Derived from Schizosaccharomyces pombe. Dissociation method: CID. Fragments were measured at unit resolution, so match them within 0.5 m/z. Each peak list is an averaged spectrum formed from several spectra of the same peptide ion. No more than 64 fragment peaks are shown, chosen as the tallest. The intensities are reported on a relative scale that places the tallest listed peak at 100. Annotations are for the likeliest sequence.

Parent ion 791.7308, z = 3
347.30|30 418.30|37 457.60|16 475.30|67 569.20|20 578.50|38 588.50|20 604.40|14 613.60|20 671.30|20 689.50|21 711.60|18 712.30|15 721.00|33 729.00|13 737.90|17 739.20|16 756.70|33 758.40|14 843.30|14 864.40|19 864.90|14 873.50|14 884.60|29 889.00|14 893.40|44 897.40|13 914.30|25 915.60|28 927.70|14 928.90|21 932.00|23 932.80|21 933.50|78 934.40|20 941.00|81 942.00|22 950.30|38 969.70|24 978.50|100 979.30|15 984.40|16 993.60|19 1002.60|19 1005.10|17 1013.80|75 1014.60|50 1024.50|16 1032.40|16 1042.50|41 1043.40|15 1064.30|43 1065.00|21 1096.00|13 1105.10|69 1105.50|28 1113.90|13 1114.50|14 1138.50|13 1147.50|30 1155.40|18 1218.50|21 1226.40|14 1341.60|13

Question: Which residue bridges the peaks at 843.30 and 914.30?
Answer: Here the gap is 71.00, a match for alanine (A) with its residue mass of 71.04.

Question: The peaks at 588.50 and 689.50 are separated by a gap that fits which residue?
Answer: The gap equals 101.00 and corresponds to threonine (T), which has a residue mass of 101.05.

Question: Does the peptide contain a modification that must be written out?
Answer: Nope.

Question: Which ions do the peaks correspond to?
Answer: y3+ +TVK 347.30, y4+ +A 418.30, y5+ +G 475.30, y6+ +L 588.50, y7+ +T 689.50, y9+ +ED 933.50, y11+ +DV 1147.50, y12+ +A 1218.50, y17++ 873.50, y19++ +EE 1002.60, b7+ 843.30, b8+ +A 914.30, b9+ +Q 1042.50, b12+ +IAD 1341.60, b12++ 671.30, b13++ +V 721.00, b16++ +EDT 893.40, b17++ +L 950.30, b18++ +G 978.50, b19++ +A 1013.80, b20++ +T 1064.30, y19-H2O++ 993.60, b8-NH3+ 897.40, b9-H2O+ 1024.50, b10-NH3+ 1138.50, b16-H2O++ 884.60, b17-H2O++ 941.00, b18-H2O++ 969.70, b19-H2O++ 1005.10, b21-H2O++ 1105.10, y9+ isotope 934.40, b9+ isotope 1043.40

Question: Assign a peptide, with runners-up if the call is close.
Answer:
1. QQIEETNAQIADVEDTLGATVK (99%)

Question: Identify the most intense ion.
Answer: The signal at m/z 978.50 is annotated b18++: the first 18 residues (QQIEETNAQIADVEDTLG), charge 2+.

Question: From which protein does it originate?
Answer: Glutamate synthase [NADH] (glt1, Q9C102), residues 1585 to 1606.